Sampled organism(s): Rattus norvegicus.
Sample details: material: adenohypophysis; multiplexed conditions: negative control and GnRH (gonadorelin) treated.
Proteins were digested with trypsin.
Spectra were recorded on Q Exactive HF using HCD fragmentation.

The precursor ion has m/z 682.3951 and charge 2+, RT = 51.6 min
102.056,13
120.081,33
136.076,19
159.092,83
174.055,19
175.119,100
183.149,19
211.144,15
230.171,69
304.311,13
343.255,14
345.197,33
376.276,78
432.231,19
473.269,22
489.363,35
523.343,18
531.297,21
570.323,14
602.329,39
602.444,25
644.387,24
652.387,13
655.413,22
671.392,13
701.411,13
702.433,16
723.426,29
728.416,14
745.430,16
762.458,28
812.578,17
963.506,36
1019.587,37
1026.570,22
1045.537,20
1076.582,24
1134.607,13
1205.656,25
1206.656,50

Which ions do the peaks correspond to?
y1 +R (175.119), y8 (1019.587), b1 +(+229.16)-D (345.197), b2 +S (432.231), b3 +V (531.297), b4 +L (644.387), b5 +T (745.430), b6 +W(+31.99) (963.506), b7 +L (1076.582), y4-NH3 (602.329), Imm-W (159.092), tag ion (230.171)

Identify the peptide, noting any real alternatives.
(+229.16)-DSVLTW(+31.99)LLR (good, 90%)

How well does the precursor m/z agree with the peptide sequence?
The computed m/z is 682.3928; the error is therefore +3.4 ppm.

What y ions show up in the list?
y1 and y8.

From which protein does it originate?
Kinesin-like protein KIF1A (Kif1a, F1M4A4), residues 308 to 316 (other genes whose proteins hold it: 2).

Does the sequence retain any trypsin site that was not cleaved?
No missed sites.